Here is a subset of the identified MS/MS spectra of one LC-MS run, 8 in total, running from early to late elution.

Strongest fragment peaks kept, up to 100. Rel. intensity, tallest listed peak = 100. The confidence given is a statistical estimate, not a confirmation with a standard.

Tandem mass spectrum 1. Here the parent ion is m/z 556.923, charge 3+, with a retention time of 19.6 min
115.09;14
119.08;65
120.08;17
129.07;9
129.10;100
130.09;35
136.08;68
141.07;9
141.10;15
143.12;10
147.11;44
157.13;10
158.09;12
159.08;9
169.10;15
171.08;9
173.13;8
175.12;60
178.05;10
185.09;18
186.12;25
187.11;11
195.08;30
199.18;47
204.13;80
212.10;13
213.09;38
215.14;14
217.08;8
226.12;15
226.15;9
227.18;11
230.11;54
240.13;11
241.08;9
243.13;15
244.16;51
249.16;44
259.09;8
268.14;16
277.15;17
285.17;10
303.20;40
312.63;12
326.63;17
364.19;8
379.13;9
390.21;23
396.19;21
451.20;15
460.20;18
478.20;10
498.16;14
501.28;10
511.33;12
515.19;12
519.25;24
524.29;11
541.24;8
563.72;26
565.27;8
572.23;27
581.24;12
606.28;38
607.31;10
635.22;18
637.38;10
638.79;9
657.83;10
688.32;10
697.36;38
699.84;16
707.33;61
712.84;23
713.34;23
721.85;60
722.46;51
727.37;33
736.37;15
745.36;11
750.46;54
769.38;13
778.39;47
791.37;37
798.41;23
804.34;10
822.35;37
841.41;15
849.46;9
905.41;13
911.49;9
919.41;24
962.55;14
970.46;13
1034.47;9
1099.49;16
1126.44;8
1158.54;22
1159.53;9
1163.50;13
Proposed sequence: TQYLEENPEM(+15.99)KDR 99%
Explained peaks: y1 at 175.12, y4 at 565.27, y6 at 791.37, y6 2+ at 396.19, y7 at 905.41, y8 at 1034.47, y9 at 1163.50, y10 2+ at 638.79, b2 at 230.11, y1-NH3 at 158.09, y6-CH4SO at 727.37, y6-CH4SO 2+ at 364.19, y7-CH4SO at 841.41, y8-CH4SO at 970.46, y9-CH4SO at 1099.49, b2-H2O at 212.10, b2-NH3 at 213.09, Imm-Y at 136.08

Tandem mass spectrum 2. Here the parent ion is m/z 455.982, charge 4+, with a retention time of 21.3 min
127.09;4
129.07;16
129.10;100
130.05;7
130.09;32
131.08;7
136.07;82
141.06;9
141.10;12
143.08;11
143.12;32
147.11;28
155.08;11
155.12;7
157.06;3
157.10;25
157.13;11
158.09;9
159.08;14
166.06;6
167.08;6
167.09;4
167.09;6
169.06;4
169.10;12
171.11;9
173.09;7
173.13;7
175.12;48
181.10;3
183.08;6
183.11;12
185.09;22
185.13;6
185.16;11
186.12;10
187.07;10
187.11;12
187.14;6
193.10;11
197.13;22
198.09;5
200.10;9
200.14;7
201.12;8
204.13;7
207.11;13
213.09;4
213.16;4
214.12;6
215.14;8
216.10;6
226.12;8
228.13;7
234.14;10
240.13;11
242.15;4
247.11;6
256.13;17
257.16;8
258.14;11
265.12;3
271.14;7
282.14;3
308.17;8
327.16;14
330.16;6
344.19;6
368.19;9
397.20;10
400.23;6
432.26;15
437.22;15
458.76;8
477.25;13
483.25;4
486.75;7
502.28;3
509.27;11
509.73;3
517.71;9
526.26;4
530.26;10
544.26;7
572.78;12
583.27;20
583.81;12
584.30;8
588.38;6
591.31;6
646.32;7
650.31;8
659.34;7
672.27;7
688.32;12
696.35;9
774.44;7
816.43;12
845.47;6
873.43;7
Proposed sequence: SPAAQAEGGVHGLHSFQK 99%
Explained peaks: y1 at 147.11, y4 at 509.27, y5 at 646.32, y7 at 816.43, y8 2+ at 477.25, y11 2+ at 583.81, b2 at 185.09, b3 at 256.13, b4 at 327.16, b6 at 526.26, y1-H2O at 129.10, y1-NH3 at 130.09, y2-H2O at 257.16, y2-NH3 at 258.14, b2-H2O at 167.08, b5-H2O at 437.22, a2 at 157.10, a3 at 228.13, internal GGV at 214.12, internal PAA at 240.13, internal AAQ at 271.14, internal HGL at 308.17, internal PAAQ at 368.19

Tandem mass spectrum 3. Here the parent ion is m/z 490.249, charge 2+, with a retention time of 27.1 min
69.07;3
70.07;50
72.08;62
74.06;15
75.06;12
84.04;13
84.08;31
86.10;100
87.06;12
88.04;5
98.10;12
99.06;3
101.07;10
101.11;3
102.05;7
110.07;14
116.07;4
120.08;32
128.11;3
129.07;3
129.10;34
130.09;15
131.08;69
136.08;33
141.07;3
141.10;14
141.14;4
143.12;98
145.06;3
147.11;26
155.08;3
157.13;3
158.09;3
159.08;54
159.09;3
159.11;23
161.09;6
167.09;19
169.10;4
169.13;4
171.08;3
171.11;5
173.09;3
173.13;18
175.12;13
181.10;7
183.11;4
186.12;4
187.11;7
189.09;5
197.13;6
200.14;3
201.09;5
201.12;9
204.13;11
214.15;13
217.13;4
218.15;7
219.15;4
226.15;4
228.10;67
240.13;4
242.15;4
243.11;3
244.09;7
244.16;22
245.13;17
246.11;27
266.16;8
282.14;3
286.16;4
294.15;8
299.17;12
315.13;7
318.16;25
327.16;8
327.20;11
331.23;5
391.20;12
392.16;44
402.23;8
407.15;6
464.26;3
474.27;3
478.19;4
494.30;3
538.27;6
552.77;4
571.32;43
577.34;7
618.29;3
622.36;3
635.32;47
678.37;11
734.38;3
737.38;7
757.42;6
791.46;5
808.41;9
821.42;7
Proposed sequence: SASVPFM(+15.99)PK 99%
Explained peaks: y1 at 147.11, y2 at 244.16, y3 at 391.20, y4 at 538.27, y5 at 635.32, y5 2+ at 318.16, y6 at 734.38, y7 at 821.42, b2 at 159.08, b3 at 246.11, y1-H2O at 129.10, y1-NH3 at 130.09, y2-H2O at 226.15, y3-CH4SO at 327.20, y4-CH4SO at 474.27, y5-CH4SO at 571.32, y5-NH3 at 618.29, y5-CH4SO 2+ at 286.16, y7-CH4SO at 757.42, b2-H2O at 141.07, b3-H2O at 228.10, b4-H2O at 327.16, a2 at 131.08, internal PFM(+15.99) at 392.16, Imm-P at 70.07, Imm-V at 72.08, Imm-K-NH3 at 84.08, Imm-K at 101.11, Imm-F at 120.08

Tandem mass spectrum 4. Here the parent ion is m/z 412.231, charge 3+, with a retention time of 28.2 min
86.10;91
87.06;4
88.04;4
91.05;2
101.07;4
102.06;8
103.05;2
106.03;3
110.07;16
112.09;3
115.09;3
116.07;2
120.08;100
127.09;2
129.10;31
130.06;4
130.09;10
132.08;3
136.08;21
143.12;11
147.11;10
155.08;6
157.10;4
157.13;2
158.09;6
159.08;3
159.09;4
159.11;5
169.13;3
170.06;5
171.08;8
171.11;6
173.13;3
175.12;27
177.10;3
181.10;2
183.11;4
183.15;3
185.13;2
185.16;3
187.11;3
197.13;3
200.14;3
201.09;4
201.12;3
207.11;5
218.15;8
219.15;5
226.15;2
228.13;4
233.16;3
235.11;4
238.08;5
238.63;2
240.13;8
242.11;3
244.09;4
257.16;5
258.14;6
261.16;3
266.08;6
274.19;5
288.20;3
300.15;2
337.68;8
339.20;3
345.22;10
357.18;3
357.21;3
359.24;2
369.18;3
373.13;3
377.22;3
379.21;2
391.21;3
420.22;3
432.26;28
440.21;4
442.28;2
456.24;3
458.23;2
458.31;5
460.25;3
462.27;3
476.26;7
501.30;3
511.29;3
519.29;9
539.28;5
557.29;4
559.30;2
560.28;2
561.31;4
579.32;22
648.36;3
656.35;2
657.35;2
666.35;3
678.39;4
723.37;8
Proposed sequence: EKEAVVFSAVR 99%
Explained peaks: y1 at 175.12, y2 at 274.19, y3 at 345.22, y4 at 432.26, y5 at 579.32, y6 at 678.39, b2 at 258.14, b4 at 458.23, b5 at 557.29, y1-NH3 at 158.09, y2-NH3 at 257.16, y5-H2O at 561.31, b2-H2O at 240.13, b3-H2O at 369.18, b4-H2O at 440.21, b5-H2O at 539.28, a1 at 102.06, internal EAV at 300.15, Imm-R-NH3 at 112.09, Imm-F at 120.08

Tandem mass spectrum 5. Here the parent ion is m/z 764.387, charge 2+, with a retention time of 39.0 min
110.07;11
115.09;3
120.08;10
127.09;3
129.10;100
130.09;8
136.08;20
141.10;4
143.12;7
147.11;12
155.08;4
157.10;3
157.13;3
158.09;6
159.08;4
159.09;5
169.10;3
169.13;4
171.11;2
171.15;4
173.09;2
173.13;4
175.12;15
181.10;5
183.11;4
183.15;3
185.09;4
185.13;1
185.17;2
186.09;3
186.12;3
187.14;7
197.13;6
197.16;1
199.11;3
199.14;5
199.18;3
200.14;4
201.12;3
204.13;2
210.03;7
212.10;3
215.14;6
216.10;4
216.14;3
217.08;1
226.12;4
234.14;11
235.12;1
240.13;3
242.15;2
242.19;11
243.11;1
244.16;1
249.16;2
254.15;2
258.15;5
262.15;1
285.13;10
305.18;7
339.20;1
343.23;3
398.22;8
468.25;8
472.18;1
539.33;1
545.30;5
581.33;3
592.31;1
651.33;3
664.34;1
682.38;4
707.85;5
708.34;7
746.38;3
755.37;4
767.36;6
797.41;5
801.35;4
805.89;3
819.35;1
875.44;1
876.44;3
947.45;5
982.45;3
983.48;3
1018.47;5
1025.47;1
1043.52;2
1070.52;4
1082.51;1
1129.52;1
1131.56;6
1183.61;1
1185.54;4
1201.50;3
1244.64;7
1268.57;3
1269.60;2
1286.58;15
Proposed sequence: IKTDSWDTLYASK 99%
Explained peaks: y1 at 147.11, y2 at 234.14, y3 at 305.18, y4 at 468.25, y5 at 581.33, y6 at 682.38, y7 at 797.41, y8 at 983.48, y9 at 1070.52, y10 at 1185.54, y11 at 1286.58, y12 2+ at 707.85, b2 at 242.19, b3 at 343.23, b5 at 545.30, b8 at 947.45, y1-H2O at 129.10, y1-NH3 at 130.09, y2-H2O at 216.14, y11-H2O at 1268.57, b9-NH3 at 1043.52, prec-H2O 2+ at 755.37, Imm-Y at 136.08, Imm-W at 159.09, y12 2+ 13C at 708.34

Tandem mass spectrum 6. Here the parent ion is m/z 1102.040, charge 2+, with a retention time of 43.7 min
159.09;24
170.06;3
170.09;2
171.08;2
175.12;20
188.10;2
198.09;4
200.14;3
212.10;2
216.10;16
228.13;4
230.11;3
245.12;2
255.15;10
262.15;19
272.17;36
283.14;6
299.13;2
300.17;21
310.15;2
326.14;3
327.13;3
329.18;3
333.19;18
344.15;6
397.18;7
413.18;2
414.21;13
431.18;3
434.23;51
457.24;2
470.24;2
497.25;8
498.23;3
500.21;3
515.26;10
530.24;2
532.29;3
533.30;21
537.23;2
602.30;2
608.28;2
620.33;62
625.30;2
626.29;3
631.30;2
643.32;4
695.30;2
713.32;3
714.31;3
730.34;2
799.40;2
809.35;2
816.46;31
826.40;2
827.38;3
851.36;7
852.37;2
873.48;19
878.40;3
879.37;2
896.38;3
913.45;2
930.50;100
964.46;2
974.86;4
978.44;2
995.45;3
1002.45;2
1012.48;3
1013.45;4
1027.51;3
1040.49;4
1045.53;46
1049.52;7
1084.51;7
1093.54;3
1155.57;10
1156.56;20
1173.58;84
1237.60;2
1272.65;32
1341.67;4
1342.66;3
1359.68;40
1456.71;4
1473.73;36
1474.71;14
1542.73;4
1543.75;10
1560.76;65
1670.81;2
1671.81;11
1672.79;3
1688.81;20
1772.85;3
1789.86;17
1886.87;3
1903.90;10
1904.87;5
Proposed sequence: WLNTQSNSVQDGGPVSVTASR 99%
Explained peaks: y1 at 175.12, y2 at 262.15, y3 at 333.19, y4 at 434.23, y5 at 533.30, y6 at 620.33, y8 at 816.46, y9 at 873.48, y10 at 930.50, y11 at 1045.53, y12 at 1173.58, y13 at 1272.65, y14 at 1359.68, y15 at 1473.73, y16 at 1560.76, y17 at 1688.81, y18 at 1789.86, y19 at 1903.90, b2 at 300.17, b3 at 414.21, b4 at 515.26, b5 at 643.32, b6 at 730.34, y2-NH3 at 245.12, y10-NH3 2+ at 457.24, y11-H2O at 1027.51, y12-H2O at 1155.57, y12-NH3 at 1156.56, y14-H2O at 1341.67, y14-NH3 at 1342.66, y15-NH3 at 1456.71, y16-H2O at 1542.73, y18-NH3 at 1772.85, y19-NH3 at 1886.87, b3-NH3 at 397.18, b4-H2O at 497.25, b4-NH3 at 498.23, b5-H2O at 625.30, b5-NH3 at 626.29, b6-NH3 at 713.32, b9-H2O at 1012.48, a2 at 272.17, internal NT-CO at 188.10, internal NT-H2O at 198.09, internal GGP at 212.10, internal NT at 216.10, internal LN at 228.13, internal TQ at 230.11, internal NTQ-H2O at 326.14, internal DGGP at 327.13, internal LNT at 329.18, internal NTQ at 344.15, internal NTQS at 431.18, Imm-W at 159.09

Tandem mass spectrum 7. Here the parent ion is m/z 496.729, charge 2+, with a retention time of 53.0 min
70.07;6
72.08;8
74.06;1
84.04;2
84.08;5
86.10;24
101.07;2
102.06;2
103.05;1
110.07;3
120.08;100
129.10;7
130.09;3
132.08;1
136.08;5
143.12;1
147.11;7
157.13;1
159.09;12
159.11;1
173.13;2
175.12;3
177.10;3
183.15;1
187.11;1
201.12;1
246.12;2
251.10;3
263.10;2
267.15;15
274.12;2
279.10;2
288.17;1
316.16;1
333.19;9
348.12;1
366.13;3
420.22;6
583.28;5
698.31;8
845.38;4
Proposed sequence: FFDYSWK 99%
Explained peaks: y1 at 147.11, y2 at 333.19, y3 at 420.22, y4 at 583.28, y5 at 698.31, y6 at 845.38, y1-H2O at 129.10, y1-NH3 at 130.09, y2-NH3 at 316.16, a2 at 267.15, internal SW-CO at 246.12, internal YS at 251.10, internal FD at 263.10, internal SW at 274.12, internal DY at 279.10, internal DYS-H2O at 348.12, internal DYS at 366.13, Imm-K-NH3 at 84.08, Imm-F at 120.08, Imm-Y at 136.08, Imm-W at 159.09

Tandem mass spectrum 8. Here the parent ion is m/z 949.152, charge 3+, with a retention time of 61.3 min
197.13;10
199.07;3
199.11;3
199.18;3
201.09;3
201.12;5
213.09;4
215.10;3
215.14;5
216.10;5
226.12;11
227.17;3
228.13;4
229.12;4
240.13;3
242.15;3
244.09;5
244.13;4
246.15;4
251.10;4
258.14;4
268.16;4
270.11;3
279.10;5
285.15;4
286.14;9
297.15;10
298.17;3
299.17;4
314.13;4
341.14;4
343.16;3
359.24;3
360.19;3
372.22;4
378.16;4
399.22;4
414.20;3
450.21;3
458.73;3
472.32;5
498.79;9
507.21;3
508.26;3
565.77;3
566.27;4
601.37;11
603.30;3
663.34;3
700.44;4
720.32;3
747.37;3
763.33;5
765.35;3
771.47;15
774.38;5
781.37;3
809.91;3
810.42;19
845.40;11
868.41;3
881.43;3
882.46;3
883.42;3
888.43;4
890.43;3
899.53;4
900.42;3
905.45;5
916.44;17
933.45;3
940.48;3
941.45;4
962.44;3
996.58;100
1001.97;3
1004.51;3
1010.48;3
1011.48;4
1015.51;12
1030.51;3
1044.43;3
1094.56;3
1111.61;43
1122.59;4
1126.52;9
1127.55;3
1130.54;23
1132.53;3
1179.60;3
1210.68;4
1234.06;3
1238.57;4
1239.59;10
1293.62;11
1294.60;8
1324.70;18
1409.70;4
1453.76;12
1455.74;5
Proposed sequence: KQSQSSQAAVDYVENVDPQAVELLAR 99%
Explained peaks: y2 at 246.15, y3 at 359.24, y4 at 472.32, y5 at 601.37, y6 at 700.44, y7 at 771.47, y8 at 899.53, y9 at 996.58, y9 2+ at 498.79, y10 at 1111.61, y11 at 1210.68, y12 at 1324.70, y13 at 1453.76, b7 at 774.38, b8 at 845.40, b9 at 916.44, b9 2+ at 458.73, b10 at 1015.51, b10 2+ at 508.26, b11 at 1130.54, b11 2+ at 565.77, b12 at 1293.62, y10-NH3 at 1094.56, b2-NH3 at 240.13, b8-H2O 2+ at 414.20, b9-NH3 2+ at 450.21, internal LL-CO at 199.18, internal VE-CO at 201.12, internal DP at 213.09, internal VD at 215.10, internal QS at 216.10, internal PQ at 226.12, internal LL at 227.17, internal VE at 229.12, internal AAV at 242.15, internal EN at 244.09, internal DY-CO at 251.10, internal DY at 279.10, internal AVD at 286.14, internal PQA at 297.15, internal QAV at 299.17, internal DPQ at 341.14, internal VEN at 343.16, internal VDY at 378.16, internal DYVE at 507.21, b11 2+ 13C at 566.27

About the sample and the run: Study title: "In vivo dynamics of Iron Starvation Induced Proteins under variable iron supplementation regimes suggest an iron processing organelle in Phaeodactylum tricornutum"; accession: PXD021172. Sample source (organism): Phaeodactylum tricornutum. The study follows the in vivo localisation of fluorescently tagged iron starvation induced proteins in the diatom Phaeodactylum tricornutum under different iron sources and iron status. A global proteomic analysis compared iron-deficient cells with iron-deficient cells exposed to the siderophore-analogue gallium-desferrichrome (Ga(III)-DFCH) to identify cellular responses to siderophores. Sample details: material: cells. The protein sample was treated with trypsin for digestion. MS instrument: Q Exactive Plus.